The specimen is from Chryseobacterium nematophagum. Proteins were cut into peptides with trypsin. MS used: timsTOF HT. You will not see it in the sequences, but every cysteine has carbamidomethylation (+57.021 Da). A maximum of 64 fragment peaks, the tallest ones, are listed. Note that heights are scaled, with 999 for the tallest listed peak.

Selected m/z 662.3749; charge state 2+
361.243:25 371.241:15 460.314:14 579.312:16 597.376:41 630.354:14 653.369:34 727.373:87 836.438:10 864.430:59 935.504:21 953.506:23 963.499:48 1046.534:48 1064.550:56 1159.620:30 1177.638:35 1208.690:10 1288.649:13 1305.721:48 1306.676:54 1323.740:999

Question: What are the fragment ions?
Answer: y3 361.243 | b3 371.241 | y4 460.314 | y5 597.376 | prec-H2O²⁺ 653.369 | b7 727.373 | a8 836.438 | b8 864.430 | y9-H2O 935.504 | y9 953.506 | b9 963.499 | b10-H2O 1046.534 | b10 1064.550 | b11-H2O 1159.620 | b11 1177.638 | prec 1323.740

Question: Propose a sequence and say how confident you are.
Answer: ITRPGSDHVTLK (confident)